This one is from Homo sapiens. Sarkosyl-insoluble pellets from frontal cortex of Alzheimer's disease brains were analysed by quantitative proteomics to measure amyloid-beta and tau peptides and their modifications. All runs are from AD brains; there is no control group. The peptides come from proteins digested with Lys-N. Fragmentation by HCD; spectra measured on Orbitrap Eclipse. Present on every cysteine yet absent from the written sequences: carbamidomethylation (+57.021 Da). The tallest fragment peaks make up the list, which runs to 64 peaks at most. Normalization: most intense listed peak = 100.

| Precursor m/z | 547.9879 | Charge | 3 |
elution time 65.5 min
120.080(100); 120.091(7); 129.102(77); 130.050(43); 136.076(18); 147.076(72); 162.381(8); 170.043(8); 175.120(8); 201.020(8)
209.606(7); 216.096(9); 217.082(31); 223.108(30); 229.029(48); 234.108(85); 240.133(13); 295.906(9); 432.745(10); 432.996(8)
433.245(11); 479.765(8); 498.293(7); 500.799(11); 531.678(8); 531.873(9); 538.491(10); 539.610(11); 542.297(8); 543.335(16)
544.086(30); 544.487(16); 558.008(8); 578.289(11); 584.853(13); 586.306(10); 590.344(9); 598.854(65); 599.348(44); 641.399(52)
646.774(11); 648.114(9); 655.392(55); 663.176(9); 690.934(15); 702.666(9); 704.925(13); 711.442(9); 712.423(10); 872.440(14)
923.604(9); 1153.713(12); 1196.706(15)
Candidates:
- KEEVLILRSQLVSQ 90%
Formula: C72H128N20O23
Theoretical neutral mass: 1640.9461 Da
Error: -2.6 ppm
Bond coverage: 6 of 13
From protein: Unconventional myosin-Va (MYO5A, Q9Y4I1)
Organism: Homo sapiens
Order not shown by the fragments: K1-L5, L7-Q10
Peaks accounted for: 130.050 is y1-17 | 147.076 is y1 | 216.096 is y2-18 | 217.082 is y2-17 | 234.108 is y2 | 240.133 is b2-18 | 590.344 is b10-17^2+ | 598.854 is b10^2+ | 599.348 is b5 | 655.392 is b11^2+ | 704.925 is b12^2+ | 712.423 is b6 | 1196.706 is b10